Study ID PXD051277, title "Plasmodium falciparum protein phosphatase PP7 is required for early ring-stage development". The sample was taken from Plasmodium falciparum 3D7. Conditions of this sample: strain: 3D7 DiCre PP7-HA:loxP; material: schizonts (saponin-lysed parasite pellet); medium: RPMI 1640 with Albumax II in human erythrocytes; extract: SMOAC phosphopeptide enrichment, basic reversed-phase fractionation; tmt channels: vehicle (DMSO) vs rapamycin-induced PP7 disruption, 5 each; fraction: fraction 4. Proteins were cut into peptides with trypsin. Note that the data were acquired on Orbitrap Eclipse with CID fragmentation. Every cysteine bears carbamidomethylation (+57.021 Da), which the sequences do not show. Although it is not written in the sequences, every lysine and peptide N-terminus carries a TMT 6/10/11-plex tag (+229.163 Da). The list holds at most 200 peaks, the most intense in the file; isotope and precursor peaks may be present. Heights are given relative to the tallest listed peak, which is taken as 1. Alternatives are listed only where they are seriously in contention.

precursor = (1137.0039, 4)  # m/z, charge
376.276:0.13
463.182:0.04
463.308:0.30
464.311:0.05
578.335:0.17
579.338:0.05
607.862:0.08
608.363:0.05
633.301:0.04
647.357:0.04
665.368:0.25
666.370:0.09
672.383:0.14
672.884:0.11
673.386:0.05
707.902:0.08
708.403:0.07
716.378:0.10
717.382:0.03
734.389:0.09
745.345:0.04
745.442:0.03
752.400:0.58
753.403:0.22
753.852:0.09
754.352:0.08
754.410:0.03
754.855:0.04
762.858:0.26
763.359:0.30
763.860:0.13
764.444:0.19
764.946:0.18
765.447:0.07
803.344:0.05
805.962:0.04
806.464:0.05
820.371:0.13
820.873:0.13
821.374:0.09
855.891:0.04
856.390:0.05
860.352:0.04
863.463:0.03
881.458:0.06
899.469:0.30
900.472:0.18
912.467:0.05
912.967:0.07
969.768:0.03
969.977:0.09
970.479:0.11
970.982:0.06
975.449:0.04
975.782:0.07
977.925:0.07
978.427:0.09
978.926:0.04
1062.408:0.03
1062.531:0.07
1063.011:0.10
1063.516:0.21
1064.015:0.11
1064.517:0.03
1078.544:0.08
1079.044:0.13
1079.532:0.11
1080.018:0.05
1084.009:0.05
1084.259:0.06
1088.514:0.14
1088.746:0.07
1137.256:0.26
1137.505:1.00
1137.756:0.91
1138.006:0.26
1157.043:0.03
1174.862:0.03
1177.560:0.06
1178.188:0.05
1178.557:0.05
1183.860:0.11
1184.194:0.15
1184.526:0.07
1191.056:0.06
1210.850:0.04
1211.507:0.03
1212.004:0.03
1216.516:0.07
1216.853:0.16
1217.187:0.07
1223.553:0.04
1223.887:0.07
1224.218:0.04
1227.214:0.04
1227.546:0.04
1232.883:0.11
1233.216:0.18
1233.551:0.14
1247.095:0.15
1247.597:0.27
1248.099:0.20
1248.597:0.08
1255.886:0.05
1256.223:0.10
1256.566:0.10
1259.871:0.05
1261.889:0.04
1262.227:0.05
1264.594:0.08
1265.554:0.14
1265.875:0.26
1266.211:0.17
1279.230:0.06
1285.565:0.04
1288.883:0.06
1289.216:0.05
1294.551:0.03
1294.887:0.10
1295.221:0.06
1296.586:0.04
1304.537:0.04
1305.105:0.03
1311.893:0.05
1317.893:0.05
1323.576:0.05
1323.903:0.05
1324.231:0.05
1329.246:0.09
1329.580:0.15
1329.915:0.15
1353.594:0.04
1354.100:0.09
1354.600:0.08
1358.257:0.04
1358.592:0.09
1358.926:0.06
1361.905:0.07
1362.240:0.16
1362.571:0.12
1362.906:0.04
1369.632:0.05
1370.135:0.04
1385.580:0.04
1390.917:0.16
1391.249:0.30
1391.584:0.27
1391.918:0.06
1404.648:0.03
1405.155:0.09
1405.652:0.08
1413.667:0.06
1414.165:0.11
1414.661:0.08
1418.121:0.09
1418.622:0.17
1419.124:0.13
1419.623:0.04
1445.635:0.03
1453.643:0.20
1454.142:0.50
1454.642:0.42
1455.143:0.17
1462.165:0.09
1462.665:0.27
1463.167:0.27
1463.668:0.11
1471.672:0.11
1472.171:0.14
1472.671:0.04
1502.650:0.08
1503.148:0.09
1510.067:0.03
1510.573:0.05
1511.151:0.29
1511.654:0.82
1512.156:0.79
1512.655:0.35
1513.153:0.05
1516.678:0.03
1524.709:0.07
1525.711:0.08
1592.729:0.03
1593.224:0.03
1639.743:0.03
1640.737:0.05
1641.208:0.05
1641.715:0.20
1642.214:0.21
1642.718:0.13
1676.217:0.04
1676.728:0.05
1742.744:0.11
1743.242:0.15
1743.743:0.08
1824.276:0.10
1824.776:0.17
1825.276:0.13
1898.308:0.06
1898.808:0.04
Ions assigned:
376.276,y1+ +K
463.308,y2+ +S
578.335,y3+ +D
665.368,y4+ +S
752.400,y5+ +S
899.469,y6+ +F
1062.531,y7+ +Y
1177.560,y8+ +D
1264.594,y9+ +S
1524.709,y11+ +PY
762.858,y11++
1639.743,y12+ +D
820.371,y12++
855.891,y13++ +A
977.925,y15++ +DE
607.862,b7++
672.383,b8++ +E
707.902,b9++ +A
764.444,b10++ +L
912.467,b12++ +T[Phospho]D
969.977,b13++ +D
1063.011,b15++ +GE
1353.594,b20++
1418.121,b21++ +E
1453.643,b22++ +A
1511.151,b23++ +D
1641.208,b25++ +PY
647.357,y4-H2O+
734.389,y5-H2O+
881.458,y6-H2O+
753.852,y11-H2O++
805.962,b11-H3PO4++
1078.544,b16-H3PO4++
1247.095,b19-H3PO4++
1404.648,b22-H3PO4++
1462.165,b23-H3PO4++
1502.650,b23-NH3++
1676.217,b26-NH3++
463.182,DPYS internal
464.311,y2+ M+1
579.338,y3+ M+1
608.363,b7++ M+1
666.370,y4+ M+1
672.884,b8++ M+1
673.386,b8++ M+2
708.403,b9++ M+1
753.403,y5+ M+1
754.352,y11-H2O++ M+1
754.410,y5+ M+2
754.855,y11-H2O++ M+2
763.359,y11++ M+1
763.860,y11++ M+2
764.946,b10++ M+1
765.447,b10++ M+2
806.464,b11-H3PO4++ M+1
820.873,y12++ M+1
821.374,y12++ M+2
856.390,y13++ M+1
900.472,y6+ M+1
912.967,b12++ M+1
970.479,b13++ M+1
970.982,b13++ M+2
978.427,y15++ M+1
978.926,y15++ M+2
1063.516,b15++ M+1
1064.015,b15++ M+2
1064.517,b15++ M+3
1079.044,b16-H3PO4++ M+1
1178.557,y8+ M+1
1247.597,b19-H3PO4++ M+1
1248.099,b19-H3PO4++ M+2
1248.597,b19-H3PO4++ M+3
1354.100,b20++ M+1
1354.600,b20++ M+2
1405.155,b22-H3PO4++ M+1
1405.652,b22-H3PO4++ M+2
1418.622,b21++ M+1
1419.124,b21++ M+2
1419.623,b21++ M+3
1454.142,b22++ M+1
1454.642,b22++ M+2
1455.143,b22++ M+3
1462.665,b23-H3PO4++ M+1
1463.167,b23-H3PO4++ M+2
1463.668,b23-H3PO4++ M+3
1503.148,b23-NH3++ M+1
1511.654,b23++ M+1
1512.156,b23++ M+2
1512.655,b23++ M+3
1525.711,y11+ M+1
1640.737,y12+ M+1
1676.728,b26-NH3++ M+1
Suggested sequence: LKDEGNVEALT[Phospho]DDGEEGS[Phospho]IDEADPYSDYFSSDSK
Confidence: 0.99
Alternative assignments: nothing close
Theoretical neutral mass: 4543.9813 Da
Error: +1.1 ppm
Intensity explained: 54%
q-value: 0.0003
Order not shown by the fragments: L1-V7, T11-D12, G14-E15, E16-I19, P24-Y25